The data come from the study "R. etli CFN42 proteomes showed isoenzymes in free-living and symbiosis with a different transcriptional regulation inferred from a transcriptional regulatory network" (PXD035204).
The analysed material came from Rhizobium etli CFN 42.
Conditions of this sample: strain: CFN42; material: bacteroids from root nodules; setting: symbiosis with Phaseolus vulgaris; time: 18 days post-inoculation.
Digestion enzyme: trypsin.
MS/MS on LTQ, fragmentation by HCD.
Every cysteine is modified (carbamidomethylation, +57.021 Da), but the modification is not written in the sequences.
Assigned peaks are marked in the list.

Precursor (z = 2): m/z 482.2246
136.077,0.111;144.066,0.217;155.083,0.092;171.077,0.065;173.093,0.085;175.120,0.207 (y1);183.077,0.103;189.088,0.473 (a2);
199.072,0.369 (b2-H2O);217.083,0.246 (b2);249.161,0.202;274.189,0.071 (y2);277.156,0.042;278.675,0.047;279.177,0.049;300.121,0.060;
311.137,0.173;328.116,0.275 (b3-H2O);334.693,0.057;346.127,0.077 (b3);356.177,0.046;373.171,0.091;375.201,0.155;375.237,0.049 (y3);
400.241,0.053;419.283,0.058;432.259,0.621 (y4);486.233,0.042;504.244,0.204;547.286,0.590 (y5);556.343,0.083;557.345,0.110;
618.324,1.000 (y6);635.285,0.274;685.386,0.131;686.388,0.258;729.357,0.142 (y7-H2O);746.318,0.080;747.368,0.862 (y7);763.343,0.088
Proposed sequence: DTEADGTVR
P(correct): 99%
PTMs: none; Molecular formula: C37H62N12O18; Precursor mass error: +4.3 ppm; Share of listed intensity explained: 63%; Bond coverage: 7 of 8; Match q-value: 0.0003; Protein: 4-hydroxyproline 2-epimerase (RHE_CH00452, Q2KD13); Residues: 232-240; Measured neutral mass: 962.435 Da